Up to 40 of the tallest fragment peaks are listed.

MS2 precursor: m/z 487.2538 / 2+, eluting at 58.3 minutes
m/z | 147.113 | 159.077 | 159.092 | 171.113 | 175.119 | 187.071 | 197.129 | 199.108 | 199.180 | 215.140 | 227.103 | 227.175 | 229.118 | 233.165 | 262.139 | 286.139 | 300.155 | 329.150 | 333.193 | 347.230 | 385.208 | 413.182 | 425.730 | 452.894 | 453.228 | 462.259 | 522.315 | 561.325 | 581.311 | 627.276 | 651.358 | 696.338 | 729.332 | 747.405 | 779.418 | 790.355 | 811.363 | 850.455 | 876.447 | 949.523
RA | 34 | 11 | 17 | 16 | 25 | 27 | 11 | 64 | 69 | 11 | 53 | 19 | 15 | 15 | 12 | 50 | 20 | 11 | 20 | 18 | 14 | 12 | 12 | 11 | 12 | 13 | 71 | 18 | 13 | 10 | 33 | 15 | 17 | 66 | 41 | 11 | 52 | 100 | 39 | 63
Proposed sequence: PEWVDTVK (prob. 99%)
Formula: C45H68N10O14 | Error: +1.4 ppm | Matched intensity: 30% | Bond coverage: 6 of 7 | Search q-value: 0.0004 | Source protein: Small ribosomal subunit protein eS19 (RPS19, Q32PD5) | Protein positions: 31-38 | Species: Bos taurus | Precursor neutral mass: 972.493 Da | Peptide ends: one end was not made by the enzyme
Fragment ions: 147.11 y1, 159.09 imm. W, 199.11 a2, 227.10 b2, 347.23 y3, 413.18 b3, 462.26 y4, 561.33 y5, 627.28 b5, 747.41 y6, 876.45 y7

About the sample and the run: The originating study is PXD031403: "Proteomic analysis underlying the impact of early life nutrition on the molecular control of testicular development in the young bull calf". The material is from Bos taurus. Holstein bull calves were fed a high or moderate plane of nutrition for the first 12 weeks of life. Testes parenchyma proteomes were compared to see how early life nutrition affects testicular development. Digestion enzyme: trypsin. For these measurements the instrument was Q Exactive and fragmentation was done by HCD.